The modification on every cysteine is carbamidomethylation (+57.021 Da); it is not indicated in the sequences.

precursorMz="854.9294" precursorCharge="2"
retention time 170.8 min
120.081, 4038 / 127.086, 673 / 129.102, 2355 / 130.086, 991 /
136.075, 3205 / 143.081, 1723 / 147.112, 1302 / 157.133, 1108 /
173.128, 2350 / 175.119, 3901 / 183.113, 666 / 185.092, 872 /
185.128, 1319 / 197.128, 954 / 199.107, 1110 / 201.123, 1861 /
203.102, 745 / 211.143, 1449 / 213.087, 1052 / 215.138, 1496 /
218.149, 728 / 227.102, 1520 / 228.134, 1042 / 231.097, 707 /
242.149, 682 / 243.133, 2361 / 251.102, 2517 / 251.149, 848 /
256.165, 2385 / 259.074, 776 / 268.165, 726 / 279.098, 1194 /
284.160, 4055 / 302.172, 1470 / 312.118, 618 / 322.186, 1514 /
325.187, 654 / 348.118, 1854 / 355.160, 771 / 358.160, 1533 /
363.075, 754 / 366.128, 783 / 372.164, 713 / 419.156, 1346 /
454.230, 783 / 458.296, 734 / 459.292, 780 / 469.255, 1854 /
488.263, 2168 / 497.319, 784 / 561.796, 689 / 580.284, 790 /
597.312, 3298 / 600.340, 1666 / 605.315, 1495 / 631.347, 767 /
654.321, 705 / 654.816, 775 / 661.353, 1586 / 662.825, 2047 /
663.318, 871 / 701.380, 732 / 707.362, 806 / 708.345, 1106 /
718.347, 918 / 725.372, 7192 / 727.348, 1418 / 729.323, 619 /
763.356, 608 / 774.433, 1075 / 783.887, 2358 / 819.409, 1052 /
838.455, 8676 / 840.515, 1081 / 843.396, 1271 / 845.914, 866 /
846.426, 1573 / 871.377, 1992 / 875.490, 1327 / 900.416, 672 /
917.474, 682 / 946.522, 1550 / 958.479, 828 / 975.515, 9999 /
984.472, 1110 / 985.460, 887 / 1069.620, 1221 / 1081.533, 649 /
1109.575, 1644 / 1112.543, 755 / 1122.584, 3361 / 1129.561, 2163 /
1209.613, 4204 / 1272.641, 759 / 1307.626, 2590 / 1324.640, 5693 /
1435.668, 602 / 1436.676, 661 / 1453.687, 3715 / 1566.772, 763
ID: AALEDSFHLQQFFR
Estimated probability: 99%
Modified residues: none; Elemental formula: C79H113N21O22; Monoisotopic mass: 1707.8369 Da; Precursor mass error: +4.3 ppm; From protein: Spectrin alpha chain, non-erythrocytic 1 (sptan1, A0A8M9PQF2); Location: 567-580; Protein's organism: Danio rerio; Neutral mass: 1707.844 Da
Assigned peaks: 120.081 = imm. F, 143.081 = b2, 157.133 = int(AL-CO), 175.119 = y1, 185.128 = int(AL), 215.138 = int(LE-CO), 242.149 = int(LQ), 243.133 = int(LE), 251.149 = int(HL), 256.165 = b3, 322.186 = y2, 358.160 = int(LED), 372.164 = int(SFH), 469.255 = y3, 488.263 = y7(2+), 561.796 = y8(2+), 580.284 = y4-NH3, 597.312 = y4, 605.315 = y9(2+), 662.825 = y10(2+), 708.345 = y5-NH3, 718.347 = y11-H2O(2+), 725.372 = y5, 727.348 = y11(2+), 783.887 = y12(2+), 819.409 = y13(2+), 838.455 = y6, 845.914 = parent-H2O(2+), 958.479 = y7-NH3, 975.515 = y7, 984.472 = b9, 1112.543 = b10, 1122.584 = y8, 1209.613 = y9, 1307.626 = y10-NH3, 1324.640 = y10, 1435.668 = y11-H2O, 1436.676 = y11-H2O isotope, 1453.687 = y11, 1566.772 = y12
Probably mixed in: DYSAYYATISDLQAK (2+, m/z 854.90): 147.112 = y1, 218.149 = y2, 279.098 = b2, 366.128 = b3, 459.292 = y4, 661.353 = y6, 774.433 = y7, 946.522 = y9, 1109.575 = y10, 1272.641 = y11

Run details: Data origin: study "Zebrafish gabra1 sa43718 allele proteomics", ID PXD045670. Sample source (organism): Danio rerio. The sample: material: whole brain homogenate. Peptides were generated by digestion with trypsin. Instrument for these spectra: Q Exactive.